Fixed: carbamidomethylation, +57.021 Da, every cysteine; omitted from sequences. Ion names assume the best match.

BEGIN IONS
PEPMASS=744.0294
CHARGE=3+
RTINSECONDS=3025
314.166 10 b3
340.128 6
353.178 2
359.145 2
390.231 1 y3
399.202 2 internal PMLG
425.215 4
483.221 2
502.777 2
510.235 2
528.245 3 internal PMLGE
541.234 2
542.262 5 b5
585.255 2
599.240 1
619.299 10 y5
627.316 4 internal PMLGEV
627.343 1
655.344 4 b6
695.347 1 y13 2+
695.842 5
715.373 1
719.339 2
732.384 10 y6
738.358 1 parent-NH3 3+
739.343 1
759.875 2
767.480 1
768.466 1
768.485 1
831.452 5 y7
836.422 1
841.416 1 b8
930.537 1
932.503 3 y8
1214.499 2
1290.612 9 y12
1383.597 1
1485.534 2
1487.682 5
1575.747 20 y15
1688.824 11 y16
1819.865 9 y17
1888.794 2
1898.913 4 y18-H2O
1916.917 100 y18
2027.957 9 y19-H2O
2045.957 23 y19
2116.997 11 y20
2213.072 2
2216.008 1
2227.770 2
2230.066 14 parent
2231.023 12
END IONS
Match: IAEPMLGEVGDDATVINDDKK
Estimated confidence: almost certain, 99%
Molecular formula: C94H156N24O36S
Calculated mass: 2229.0835 Da
Precursor error: -7.7 ppm
Share of listed intensity explained: 79%
Backbone bonds with an ion: 13 of 20
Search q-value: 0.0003
Residues whose order the peaks leave open: G7-E8, G10-A13, N17-D18, D19-K21

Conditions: The protease used was trypsin.